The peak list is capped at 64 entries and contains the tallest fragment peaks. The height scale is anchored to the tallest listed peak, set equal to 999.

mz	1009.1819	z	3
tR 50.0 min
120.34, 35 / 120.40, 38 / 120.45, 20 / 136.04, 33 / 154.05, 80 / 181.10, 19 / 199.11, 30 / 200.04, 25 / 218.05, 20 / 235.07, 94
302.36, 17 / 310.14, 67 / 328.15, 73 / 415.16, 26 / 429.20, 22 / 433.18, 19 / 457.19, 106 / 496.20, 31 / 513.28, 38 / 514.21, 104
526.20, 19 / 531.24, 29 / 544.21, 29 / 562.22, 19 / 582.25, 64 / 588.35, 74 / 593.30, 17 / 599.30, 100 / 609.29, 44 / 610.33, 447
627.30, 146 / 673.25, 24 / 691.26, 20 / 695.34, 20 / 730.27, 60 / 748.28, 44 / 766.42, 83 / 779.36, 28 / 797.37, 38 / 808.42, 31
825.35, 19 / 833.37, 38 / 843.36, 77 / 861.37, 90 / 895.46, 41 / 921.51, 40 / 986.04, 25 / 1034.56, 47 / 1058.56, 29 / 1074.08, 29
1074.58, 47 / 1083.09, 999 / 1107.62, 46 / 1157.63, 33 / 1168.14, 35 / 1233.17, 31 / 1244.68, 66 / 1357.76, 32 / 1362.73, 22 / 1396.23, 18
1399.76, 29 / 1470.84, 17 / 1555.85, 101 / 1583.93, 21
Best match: SM[Oxidation]PTEEGIPPSANDLLLHVLEGVPPPGSR
Est. probability: 99%
Modifications: oxidation on M2
Precursor mass error: +0.4 ppm
Backbone bonds with an ion: 17 of 28
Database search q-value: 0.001
Measured neutral mass: 3024.524 Da
Residues the ladder does not order: S1-M2, P3-T4, S11-D14, V19-L20, G22-V23, P25-R29
Fragment ions:
- 513.28: y5
- 610.33: y6
- 766.42: y8
- 895.46: y9
- 1107.62: y11
- 1244.68: y12
- 1357.76: y13
- 1470.84: y14
- 1583.93: y15
- 986.04: y19 2+
- 1034.56: y20 2+
- 1083.09: y21 2+
- 1168.14: y23 2+
- 1396.23: y27 2+
- 235.07: b2
- 433.18: b4
- 562.22: b5
- 691.26: b6
- 748.28: b7
- 861.37: b8
- 593.30: y6-NH3
- 1074.08: y21-H2O 2+
- 1074.58: y21-NH3 2+
- 415.16: b4-H2O
- 544.21: b5-H2O
- 673.25: b6-H2O
- 730.27: b7-H2O
- 797.37: b8-CH4SO
- 843.36: b8-H2O
- 833.37: a8
- 181.10: internal PT-H2O
- 199.11: internal PT
- 310.14: internal PTE-H2O
- 328.15: internal PTE
- 429.20: internal EEGI
- 457.19: internal PTEE
- 514.21: internal PTEEG
- 582.25: internal PPSAND
- 627.30: internal PTEEGI

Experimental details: Organism(s): Legionella pneumophila. The proteins were cleaved with trypsin. Measured on Q Exactive (HCD).